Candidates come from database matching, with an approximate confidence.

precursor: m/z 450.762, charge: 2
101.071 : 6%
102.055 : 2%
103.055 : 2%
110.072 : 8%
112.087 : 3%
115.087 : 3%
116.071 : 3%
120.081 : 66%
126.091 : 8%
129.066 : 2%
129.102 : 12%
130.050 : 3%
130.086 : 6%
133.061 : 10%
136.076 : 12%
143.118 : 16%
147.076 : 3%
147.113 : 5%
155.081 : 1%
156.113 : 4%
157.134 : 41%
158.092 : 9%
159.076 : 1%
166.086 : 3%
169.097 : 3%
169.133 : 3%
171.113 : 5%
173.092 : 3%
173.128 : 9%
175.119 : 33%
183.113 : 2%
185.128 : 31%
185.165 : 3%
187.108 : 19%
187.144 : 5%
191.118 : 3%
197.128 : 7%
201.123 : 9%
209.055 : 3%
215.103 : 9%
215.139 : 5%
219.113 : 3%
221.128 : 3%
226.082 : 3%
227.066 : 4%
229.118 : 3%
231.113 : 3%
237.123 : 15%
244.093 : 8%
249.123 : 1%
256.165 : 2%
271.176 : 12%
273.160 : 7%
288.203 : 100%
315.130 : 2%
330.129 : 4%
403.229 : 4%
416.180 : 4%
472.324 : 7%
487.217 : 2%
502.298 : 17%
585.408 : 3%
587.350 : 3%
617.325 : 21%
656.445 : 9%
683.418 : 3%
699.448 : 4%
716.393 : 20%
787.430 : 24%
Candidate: IAVDVDIR
Est. probability: 0.99
Modifications: none
Monoisotopic mass: 899.5076 Da
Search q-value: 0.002
Measured neutral mass: 899.509 Da
Peptide ends: one end was not made by the enzyme
Order taken from the database: none
Annotation: {"112.087": "imm. R-NH3", "143.118": "internal-AV-CO", "157.134": "a2", "158.092": "y1-NH3", "171.113": "internal-AV", "175.119": "y1", "185.128": "b2", "187.108": "internal-VD-CO", "201.123": "internal-DI-CO", "215.103": "internal-VD", "229.118": "internal-DI", "271.176": "y2-NH3", "288.203": "y2", "330.129": "internal-DVD", "403.229": "y3", "502.298": "y4", "617.325": "y5", "716.393": "y6", "787.430": "y7"}

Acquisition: The sample derives from Synechococcus elongatus PCC 7942 = FACHB-805. Sample conditions: strain: PCC 7942; material: isolated thylakoid membranes; genotype: wild type; medium: BG11; treatment: growth light (40 µmol photons m-2 s-1); time: 14 days. For digestion, trypsin was used. The data come from Q Exactive.